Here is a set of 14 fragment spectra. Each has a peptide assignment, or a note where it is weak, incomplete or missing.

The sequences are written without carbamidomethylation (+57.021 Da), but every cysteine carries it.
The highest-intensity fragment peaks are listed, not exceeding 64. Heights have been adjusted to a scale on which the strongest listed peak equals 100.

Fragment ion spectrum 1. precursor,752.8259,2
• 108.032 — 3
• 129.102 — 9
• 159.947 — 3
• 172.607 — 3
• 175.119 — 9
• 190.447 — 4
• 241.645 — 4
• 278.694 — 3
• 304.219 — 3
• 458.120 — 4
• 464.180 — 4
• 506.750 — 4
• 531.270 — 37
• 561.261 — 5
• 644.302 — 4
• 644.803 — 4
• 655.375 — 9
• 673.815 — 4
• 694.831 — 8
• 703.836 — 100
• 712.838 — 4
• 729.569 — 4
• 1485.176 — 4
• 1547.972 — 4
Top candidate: unknown

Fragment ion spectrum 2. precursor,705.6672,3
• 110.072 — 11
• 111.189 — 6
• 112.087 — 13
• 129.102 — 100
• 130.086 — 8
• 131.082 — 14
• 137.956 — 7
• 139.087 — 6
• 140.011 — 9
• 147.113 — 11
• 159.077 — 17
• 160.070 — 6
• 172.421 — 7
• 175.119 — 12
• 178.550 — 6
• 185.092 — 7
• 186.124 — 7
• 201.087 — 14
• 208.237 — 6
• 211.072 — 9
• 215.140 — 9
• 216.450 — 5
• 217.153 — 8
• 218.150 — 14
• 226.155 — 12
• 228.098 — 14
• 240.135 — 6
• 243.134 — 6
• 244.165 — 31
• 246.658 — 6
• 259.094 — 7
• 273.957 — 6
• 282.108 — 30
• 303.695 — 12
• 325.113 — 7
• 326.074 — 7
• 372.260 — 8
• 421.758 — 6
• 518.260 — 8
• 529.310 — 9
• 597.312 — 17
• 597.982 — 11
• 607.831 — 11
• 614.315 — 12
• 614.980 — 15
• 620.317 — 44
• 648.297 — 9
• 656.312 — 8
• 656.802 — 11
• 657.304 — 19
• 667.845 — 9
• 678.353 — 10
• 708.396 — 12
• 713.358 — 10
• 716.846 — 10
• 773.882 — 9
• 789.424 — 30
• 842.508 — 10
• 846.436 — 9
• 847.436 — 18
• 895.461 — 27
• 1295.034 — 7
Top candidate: no confident match

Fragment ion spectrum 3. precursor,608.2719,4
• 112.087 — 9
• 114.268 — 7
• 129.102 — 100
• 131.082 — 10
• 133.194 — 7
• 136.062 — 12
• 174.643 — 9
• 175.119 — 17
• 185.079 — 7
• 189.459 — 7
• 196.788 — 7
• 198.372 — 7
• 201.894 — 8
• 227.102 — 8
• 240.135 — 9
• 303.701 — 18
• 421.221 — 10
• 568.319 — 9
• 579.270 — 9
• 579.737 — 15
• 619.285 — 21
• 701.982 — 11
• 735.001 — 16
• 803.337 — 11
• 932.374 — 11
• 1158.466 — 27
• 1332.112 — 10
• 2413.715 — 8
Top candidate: not identified

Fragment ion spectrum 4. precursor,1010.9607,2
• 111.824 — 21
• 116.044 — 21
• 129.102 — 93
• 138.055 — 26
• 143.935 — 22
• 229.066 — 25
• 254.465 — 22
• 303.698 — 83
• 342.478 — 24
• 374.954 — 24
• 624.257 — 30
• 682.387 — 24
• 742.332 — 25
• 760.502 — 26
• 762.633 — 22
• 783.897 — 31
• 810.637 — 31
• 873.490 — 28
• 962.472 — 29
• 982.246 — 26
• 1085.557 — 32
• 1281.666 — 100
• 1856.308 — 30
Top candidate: none found

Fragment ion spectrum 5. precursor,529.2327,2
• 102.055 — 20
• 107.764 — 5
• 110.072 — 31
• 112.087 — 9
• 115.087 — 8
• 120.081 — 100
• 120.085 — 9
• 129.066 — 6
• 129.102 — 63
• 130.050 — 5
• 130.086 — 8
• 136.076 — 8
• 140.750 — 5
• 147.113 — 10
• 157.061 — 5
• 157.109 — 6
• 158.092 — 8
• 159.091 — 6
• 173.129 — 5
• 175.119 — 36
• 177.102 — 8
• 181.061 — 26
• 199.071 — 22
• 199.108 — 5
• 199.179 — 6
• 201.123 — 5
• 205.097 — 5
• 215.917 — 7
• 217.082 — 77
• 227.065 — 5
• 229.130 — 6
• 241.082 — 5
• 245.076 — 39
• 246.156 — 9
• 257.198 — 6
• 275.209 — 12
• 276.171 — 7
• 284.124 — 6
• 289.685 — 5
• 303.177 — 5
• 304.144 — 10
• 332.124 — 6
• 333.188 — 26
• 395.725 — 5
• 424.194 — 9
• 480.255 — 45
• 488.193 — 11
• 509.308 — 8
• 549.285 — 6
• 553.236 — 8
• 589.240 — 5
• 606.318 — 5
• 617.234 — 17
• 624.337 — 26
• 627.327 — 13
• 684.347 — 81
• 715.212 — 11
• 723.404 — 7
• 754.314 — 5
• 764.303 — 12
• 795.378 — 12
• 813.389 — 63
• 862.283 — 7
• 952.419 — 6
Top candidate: unassigned

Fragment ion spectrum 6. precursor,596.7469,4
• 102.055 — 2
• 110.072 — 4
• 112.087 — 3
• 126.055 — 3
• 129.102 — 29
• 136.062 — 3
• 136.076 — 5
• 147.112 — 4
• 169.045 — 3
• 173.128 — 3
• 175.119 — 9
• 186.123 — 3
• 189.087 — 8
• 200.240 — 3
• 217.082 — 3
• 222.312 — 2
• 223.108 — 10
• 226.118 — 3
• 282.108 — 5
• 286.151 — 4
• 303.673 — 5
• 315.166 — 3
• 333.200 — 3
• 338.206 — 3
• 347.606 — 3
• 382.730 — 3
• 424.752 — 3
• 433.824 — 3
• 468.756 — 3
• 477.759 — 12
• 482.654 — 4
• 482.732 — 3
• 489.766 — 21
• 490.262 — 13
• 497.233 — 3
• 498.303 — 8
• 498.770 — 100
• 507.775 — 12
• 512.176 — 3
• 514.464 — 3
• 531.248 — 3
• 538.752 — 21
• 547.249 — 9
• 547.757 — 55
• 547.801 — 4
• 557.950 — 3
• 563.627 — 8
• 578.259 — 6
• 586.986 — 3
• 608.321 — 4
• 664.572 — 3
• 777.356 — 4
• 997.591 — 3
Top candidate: no peptide assigned

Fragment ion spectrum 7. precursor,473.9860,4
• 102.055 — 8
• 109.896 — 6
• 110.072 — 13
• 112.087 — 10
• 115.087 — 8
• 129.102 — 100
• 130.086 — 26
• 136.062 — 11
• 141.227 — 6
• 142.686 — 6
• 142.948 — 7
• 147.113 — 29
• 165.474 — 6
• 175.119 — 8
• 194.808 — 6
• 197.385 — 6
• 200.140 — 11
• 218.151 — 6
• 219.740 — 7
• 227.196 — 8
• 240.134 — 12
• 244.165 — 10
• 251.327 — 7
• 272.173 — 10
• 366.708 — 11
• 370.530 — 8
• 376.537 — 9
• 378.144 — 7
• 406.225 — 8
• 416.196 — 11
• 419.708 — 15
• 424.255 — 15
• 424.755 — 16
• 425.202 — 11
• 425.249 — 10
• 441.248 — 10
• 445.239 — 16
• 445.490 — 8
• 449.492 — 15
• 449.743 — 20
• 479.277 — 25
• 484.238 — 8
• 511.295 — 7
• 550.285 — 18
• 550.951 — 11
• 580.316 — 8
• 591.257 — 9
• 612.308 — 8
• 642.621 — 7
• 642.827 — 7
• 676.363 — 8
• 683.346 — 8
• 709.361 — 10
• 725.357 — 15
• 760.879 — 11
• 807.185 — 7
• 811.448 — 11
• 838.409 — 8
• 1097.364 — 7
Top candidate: unassigned

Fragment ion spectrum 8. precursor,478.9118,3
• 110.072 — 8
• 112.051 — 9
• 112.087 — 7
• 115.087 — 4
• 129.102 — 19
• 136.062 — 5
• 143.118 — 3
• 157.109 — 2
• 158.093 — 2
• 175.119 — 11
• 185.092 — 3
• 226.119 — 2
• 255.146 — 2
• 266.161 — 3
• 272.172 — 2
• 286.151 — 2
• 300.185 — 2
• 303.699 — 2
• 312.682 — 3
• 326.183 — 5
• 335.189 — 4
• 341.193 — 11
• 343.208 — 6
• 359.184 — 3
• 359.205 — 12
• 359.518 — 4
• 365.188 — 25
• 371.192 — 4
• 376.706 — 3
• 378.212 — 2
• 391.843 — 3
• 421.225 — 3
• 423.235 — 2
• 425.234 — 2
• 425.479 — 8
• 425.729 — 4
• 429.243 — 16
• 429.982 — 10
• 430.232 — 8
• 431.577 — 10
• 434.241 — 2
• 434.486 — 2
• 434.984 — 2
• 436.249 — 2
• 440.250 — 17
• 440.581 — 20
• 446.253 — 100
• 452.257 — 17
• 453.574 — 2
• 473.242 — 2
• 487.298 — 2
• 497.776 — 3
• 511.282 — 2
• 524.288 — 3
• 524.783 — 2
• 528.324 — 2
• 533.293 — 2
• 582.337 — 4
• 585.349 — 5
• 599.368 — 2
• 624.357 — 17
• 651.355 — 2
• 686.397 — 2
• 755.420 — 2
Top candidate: unidentified

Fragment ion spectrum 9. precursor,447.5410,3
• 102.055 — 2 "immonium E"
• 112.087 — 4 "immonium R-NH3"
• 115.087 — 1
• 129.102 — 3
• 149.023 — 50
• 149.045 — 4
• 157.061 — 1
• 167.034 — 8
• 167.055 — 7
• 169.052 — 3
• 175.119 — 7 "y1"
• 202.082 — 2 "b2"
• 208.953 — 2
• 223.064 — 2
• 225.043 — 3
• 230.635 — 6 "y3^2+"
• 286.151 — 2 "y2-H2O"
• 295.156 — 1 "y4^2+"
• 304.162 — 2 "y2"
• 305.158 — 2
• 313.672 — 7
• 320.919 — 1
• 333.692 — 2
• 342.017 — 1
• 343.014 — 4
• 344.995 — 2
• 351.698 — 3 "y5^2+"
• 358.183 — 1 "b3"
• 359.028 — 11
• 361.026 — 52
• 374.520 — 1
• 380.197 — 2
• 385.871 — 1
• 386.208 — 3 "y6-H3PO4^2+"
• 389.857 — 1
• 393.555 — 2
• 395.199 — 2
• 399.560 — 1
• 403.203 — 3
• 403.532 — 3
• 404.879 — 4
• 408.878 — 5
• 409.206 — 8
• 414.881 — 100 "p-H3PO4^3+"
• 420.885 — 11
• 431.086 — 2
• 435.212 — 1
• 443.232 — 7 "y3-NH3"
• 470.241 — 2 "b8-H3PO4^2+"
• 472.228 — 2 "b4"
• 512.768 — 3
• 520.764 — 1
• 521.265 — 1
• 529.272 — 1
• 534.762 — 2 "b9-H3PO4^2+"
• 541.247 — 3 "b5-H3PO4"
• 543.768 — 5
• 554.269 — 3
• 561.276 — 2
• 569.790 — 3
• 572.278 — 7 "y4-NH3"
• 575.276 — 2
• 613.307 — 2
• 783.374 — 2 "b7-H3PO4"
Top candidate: SNRNS(ph)IERER
How sure: 0.99
Theoretical neutral mass: 1339.5994 Da
Protein: Arginine/serine-rich protein PNISR (PNISR, Q8TF01)
Organism: Homo sapiens

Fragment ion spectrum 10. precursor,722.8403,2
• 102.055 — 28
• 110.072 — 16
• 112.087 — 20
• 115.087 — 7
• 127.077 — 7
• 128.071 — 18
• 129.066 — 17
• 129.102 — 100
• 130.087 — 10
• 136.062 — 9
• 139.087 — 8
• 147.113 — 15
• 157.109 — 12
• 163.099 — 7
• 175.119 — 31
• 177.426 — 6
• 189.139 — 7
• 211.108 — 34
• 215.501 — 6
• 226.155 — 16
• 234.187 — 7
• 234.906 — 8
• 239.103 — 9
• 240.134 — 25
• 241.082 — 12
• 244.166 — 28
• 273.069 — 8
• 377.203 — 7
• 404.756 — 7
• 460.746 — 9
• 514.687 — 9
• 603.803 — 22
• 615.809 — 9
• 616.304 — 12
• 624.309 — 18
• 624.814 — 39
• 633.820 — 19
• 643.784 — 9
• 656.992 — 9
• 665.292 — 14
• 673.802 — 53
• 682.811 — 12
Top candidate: none found

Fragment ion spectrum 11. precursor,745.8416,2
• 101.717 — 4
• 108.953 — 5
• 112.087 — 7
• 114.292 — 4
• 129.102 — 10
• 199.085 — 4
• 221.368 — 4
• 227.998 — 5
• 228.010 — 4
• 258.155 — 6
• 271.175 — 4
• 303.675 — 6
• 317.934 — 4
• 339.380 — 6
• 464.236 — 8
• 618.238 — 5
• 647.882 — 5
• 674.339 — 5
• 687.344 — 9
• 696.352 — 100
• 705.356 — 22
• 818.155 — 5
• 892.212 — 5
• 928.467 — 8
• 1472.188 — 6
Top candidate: no confident match

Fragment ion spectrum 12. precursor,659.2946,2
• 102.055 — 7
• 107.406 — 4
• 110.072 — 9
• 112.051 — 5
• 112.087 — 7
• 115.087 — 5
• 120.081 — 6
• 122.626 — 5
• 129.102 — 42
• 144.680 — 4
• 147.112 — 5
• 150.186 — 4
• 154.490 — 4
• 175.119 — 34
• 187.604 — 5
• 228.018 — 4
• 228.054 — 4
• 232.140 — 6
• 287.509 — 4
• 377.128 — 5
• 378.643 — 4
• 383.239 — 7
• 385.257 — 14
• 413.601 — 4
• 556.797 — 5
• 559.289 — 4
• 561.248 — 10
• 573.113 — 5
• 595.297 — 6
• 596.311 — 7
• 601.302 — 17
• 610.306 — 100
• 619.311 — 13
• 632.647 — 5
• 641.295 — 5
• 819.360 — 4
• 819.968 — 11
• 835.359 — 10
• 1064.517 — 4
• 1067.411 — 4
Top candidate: unassigned

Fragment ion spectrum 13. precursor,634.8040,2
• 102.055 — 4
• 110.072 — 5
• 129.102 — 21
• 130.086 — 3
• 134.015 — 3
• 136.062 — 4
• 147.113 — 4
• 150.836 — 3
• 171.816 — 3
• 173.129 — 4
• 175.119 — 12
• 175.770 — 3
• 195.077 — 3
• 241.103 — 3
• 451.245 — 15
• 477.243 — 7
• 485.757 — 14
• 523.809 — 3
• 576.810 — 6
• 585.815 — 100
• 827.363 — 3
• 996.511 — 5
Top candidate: no peptide assigned

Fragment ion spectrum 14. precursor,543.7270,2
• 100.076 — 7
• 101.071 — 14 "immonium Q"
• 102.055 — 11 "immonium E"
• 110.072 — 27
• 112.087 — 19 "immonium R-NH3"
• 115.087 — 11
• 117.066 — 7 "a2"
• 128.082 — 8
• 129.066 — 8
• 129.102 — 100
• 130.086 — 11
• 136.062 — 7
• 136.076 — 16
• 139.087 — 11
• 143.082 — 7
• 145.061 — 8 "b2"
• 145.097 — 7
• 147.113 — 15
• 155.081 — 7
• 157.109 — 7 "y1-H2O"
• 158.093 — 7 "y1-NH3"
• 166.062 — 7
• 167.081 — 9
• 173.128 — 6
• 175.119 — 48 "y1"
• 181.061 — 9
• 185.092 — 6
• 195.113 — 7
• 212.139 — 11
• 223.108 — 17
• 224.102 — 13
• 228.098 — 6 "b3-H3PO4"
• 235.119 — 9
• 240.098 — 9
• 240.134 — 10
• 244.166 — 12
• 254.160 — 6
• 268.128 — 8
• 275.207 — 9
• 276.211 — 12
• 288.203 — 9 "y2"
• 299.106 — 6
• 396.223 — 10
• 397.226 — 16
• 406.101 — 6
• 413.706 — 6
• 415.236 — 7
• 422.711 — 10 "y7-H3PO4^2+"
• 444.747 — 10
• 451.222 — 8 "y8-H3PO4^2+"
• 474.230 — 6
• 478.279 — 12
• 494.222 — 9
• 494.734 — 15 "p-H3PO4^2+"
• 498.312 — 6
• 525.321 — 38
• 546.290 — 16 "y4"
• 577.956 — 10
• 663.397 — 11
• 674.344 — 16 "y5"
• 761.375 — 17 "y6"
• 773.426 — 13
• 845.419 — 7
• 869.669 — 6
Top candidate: SGT(ph)SQEELR
How sure: 0.90
Theoretical neutral mass: 1085.4390 Da
Protein: Kinesin-like protein KIF1A (KIF1A, Q12756)
Organism: Homo sapiens

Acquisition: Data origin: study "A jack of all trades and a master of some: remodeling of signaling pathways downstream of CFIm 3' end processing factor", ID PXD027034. organism=Homo sapiens. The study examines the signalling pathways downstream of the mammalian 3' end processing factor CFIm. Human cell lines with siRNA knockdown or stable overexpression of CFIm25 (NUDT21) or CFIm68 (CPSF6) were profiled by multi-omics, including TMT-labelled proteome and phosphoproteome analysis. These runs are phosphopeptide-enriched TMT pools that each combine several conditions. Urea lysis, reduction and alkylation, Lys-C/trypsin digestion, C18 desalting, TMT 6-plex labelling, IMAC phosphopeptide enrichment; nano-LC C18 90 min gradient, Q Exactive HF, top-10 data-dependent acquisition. Instrument of acquisition: Q Exactive HF.